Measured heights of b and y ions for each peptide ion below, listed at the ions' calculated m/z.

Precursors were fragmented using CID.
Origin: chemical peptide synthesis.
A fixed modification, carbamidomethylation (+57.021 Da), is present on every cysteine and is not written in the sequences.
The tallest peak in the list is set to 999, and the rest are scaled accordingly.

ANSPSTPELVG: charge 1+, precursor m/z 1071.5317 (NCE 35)
-----
514.29 (310) "y5"
558.25 (30) "b6"
615.33 (40) "y6"
784.35 (50) "b8"
799.42 (310) "y8"
886.45 (190) "y9"
897.43 (220) "b9"
996.50 (999) "b10"
-----

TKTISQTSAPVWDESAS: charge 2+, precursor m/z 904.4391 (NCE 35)
-----
331.20 (20) "b3"
393.16 (40) "y4"
444.28 (70) "b4"
508.19 (60) "y5"
531.31 (60) "b5"
557.81 (40) "b11++"
650.85 (60) "b12++"
659.37 (200) "b6"
694.27 (310) "y6"
708.36 (40) "b13++"
760.42 (160) "b7"
772.88 (130) "b14++"
793.34 (60) "y7"
816.40 (200) "b15++"
847.45 (380) "b8"
851.92 (819) "b16++"
853.92 (110) "y16++"
890.39 (849) "y8"
918.49 (999) "b9"
961.43 (230) "y9"
1015.54 (50) "b10"
1048.46 (130) "y10"
1114.61 (330) "b11"
1149.51 (180) "y11"
1277.56 (90) "y12"
1300.69 (230) "b12"
1364.60 (150) "y13"
1415.72 (80) "b13"
1477.68 (30) "y14"
1544.76 (30) "b14"
1578.73 (30) "y15"
-----

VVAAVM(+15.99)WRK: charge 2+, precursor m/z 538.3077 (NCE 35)
-----
199.14 (228) "b2"
270.18 (143) "b3"
303.21 (57) "y2"
341.22 (200) "b4"
368.20 (57) "y5++"
403.72 (200) "y6++"
439.24 (999) "y7++"
440.29 (371) "b5"
465.25 (29) "b8++"
489.29 (457) "y3"
636.33 (285) "y4"
735.40 (257) "y5"
806.43 (200) "y6"
877.47 (628) "y7"
929.50 (114) "b8"
-----

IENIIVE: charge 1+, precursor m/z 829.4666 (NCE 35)
-----
243.13 (30) "b2"
357.18 (140) "b3"
470.26 (430) "b4"
583.34 (789) "b5"
587.34 (619) "y5"
682.41 (999) "b6"
716.38 (20) "y6"
-----

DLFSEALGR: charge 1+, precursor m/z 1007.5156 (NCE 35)
-----
376.19 (10) "b3"
416.26 (160) "y4"
545.30 (20) "y5"
592.26 (20) "b5"
632.34 (20) "y6"
663.30 (50) "b6"
776.38 (20) "b7"
779.40 (50) "y7"
892.49 (999) "y8"
-----

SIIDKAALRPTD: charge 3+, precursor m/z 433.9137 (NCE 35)
-----
201.12 (100) "b2"
350.21 (10) "b7++"
484.80 (20) "b9++"
488.25 (10) "y4"
493.77 (60) "y9++"
550.31 (999) "y10++"
583.85 (20) "b11++"
601.33 (20) "y5"
-----

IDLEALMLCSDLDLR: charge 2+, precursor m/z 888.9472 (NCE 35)
-----
288.20 (160) "y2"
342.20 (20) "b3"
403.23 (170) "y3"
471.24 (40) "b4"
496.25 (20) "y8++"
516.31 (110) "y4"
542.28 (260) "b5"
618.31 (40) "y10++"
631.34 (220) "y5"
653.83 (20) "y11++"
655.37 (370) "b6"
718.37 (519) "y6"
774.89 (100) "y13++"
786.41 (679) "b7"
832.41 (150) "y14++"
878.40 (999) "y7"
899.49 (180) "b8"
991.49 (999) "y8"
1059.52 (290) "b9"
1122.53 (949) "y9"
1146.55 (80) "b10"
1235.61 (320) "y10"
1261.58 (130) "b11"
1306.65 (200) "y11"
1374.66 (200) "b12"
1435.69 (50) "y12"
1489.69 (160) "b13"
1548.78 (10) "y13"
1602.78 (120) "b14"
-----